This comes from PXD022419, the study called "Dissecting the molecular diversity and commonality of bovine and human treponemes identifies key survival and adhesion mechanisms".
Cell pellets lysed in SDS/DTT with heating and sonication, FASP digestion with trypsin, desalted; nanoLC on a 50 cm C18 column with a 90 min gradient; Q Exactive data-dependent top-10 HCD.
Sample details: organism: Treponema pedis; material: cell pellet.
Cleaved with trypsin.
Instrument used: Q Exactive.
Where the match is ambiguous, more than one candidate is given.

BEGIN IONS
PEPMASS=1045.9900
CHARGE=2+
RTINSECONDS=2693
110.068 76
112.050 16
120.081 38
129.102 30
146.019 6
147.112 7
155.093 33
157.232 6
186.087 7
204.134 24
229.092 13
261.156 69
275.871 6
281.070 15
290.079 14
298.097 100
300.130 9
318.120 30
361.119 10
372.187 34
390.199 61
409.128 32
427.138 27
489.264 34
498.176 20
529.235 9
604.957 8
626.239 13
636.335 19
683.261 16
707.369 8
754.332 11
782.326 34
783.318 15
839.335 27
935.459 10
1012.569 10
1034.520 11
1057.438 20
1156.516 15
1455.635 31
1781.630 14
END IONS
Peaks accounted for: 147.11 [y1], 204.13 [y2], 261.16 [y3], 390.20 [y4], 489.26 [y5], 636.34 [y6], 707.37 [y7], 935.46 [y9], 1034.52 [y10], 298.10 [b2], 427.14 [b3], 498.18 [b4], 626.24 [b5], 683.26 [b6], 782.33 [b7], 839.34 [b8], 1057.44 [b10], 529.24 [b10²⁺], 1156.52 [b11], 1455.64 [b14], 129.10 [y1-H2O], 372.19 [y4-H2O], 409.13 [b3-H2O], 754.33 [a7], 186.09 [internal QG], 229.09 [internal NN], 290.08 [internal C[Carbamidomethyl]E], 300.13 [internal NNA], 361.12 [internal C[Carbamidomethyl]EA], 120.08 [imm. F]
Potential peptides:
* HC[Carbamidomethyl]EAQGVGFAVNNAFVEGGK (confidence 99%)
Elemental formula: C90H135N27O29S | Theoretical neutral mass: 2089.9640 Da | Precursor mass error: +0.7 ppm | Intensity explained: 76% | Bond coverage: 16 of 19 | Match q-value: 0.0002 | Protein match: Formate--tetrahydrofolate ligase (fhs, S6A2T9)